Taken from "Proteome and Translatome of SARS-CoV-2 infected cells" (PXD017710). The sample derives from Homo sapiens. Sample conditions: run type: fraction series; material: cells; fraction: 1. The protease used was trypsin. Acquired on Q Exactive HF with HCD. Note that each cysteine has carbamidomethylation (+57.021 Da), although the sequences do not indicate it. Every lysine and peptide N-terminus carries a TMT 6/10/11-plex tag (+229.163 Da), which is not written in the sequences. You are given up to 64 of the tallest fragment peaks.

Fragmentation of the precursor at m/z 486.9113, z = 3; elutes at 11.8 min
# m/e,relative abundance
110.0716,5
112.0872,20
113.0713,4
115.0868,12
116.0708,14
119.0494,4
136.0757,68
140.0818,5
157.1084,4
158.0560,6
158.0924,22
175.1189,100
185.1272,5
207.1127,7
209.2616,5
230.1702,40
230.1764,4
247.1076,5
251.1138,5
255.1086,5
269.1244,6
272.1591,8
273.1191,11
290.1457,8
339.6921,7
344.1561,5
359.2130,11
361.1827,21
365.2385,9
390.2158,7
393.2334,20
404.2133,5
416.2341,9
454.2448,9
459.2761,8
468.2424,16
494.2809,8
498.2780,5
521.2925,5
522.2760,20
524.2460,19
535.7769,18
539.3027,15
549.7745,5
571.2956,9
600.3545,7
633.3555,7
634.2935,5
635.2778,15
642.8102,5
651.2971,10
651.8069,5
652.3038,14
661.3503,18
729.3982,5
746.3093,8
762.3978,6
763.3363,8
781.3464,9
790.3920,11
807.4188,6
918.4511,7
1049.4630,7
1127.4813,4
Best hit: YEREQYADR
P(correct): 0.99
Intensity explained: 67%
Cleavages seen: 8 of 8
Protein: RNA-binding protein 4 (RBM4, Q9BWF3)
Residues: 350-358
Observed mass: 1457.712 Da
Residues the ladder does not order: none
Fragment annotation: [(112.0872, "immonium R-NH3"), (136.0757, "immonium Y"), (157.1084, "y1-H2O"), (158.0924, "y1-NH3"), (175.1189, "y1"), (230.1702, "tag ion"), (273.1191, "y2-NH3"), (290.1457, "y2"), (339.6921, "b3++"), (344.1561, "y3-NH3"), (361.1827, "y3"), (365.2385, "a1"), (393.2334, "b1"), (404.2133, "b4++"), (468.2424, "b5++"), (494.2809, "a2"), (522.2760, "b2"), (524.2460, "y4"), (549.7745, "b6++"), (634.2935, "y5-H2O"), (635.2778, "y5-NH3"), (642.8102, "b8++"), (652.3038, "y5"), (661.3503, "b3-NH3"), (763.3363, "y6-H2O"), (781.3464, "y6"), (790.3920, "b4-NH3"), (807.4188, "b4"), (918.4511, "b5-NH3"), (1049.4630, "y8-NH3")]